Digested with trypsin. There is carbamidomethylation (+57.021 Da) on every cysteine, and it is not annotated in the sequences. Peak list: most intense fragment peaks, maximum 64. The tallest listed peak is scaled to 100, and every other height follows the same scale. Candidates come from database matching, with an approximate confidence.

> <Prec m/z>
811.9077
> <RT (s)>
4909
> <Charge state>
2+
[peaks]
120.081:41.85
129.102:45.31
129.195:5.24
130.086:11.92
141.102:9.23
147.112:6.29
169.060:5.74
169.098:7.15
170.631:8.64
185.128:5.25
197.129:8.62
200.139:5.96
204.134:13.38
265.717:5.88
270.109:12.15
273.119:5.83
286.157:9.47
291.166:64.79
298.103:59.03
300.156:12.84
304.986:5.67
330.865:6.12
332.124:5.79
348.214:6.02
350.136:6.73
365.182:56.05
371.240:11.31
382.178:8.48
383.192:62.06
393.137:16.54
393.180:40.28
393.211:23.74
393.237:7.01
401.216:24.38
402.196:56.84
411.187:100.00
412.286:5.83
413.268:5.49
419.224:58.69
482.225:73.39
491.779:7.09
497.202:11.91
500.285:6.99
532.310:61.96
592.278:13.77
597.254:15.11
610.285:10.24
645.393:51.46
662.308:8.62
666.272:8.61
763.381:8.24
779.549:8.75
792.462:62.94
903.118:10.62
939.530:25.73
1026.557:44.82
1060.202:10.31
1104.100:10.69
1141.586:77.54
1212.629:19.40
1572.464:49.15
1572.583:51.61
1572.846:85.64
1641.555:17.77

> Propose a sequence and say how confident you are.
[-17.0265]-QGELADSFFLIQSGK
Reliability: very high, 99%

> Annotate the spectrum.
[(120.081, "Imm-F"), (129.102, "y1-18"), (130.086, "y1-17"), (147.112, "y1"), (169.060, "b2"), (185.128, "internal LA"), (204.134, "y2"), (270.109, "a3"), (273.119, "internal QSG"), (291.166, "y3"), (298.103, "b3"), (300.156, "internal GEL"), (332.124, "internal DSF-18"), (350.136, "internal DSF"), (382.178, "internal SFF"), (383.192, "a4"), (393.180, "b4-18"), (401.216, "y4-18"), (402.196, "y4-17"), (411.187, "b4"), (419.224, "y4"), (482.225, "b5"), (497.202, "internal DSFF"), (532.310, "y5"), (597.254, "b6"), (645.393, "y6"), (666.272, "b7-18"), (792.462, "y7"), (939.530, "y8"), (1026.557, "y9"), (1141.586, "y10"), (1212.629, "y11")]

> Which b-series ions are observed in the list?
b2, b3, b4, b5 and b6.